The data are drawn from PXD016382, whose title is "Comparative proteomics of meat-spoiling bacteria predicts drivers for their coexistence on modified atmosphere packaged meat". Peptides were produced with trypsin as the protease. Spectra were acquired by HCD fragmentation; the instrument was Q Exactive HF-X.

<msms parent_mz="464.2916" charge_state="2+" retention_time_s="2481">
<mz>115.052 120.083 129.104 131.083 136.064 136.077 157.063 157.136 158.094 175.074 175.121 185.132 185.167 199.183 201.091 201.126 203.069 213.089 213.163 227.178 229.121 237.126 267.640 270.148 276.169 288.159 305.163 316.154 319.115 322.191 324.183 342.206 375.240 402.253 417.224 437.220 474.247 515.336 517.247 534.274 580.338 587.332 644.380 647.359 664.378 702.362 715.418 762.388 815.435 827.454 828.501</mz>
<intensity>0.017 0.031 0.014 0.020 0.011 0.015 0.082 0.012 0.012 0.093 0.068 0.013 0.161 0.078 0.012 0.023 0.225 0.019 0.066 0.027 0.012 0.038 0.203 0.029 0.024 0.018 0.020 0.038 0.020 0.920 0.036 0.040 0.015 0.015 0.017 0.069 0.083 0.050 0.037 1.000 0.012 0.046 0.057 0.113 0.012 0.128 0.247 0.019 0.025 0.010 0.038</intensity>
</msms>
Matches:
* VLAEIQVR	firm
Mods: none
Elemental formula: C41H74N12O12
Intensity explained: 16%
Backbone bonds with an ion: 6 of 7
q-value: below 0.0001
Observed mass: 926.569 Da
Residues the ladder does not order: Q6-V7
Annotation:
158.094,y1-NH3
175.121,y1
185.167,a2
213.163,b2
402.253,y3
515.336,y4
644.380,y5
715.418,y6
828.501,y7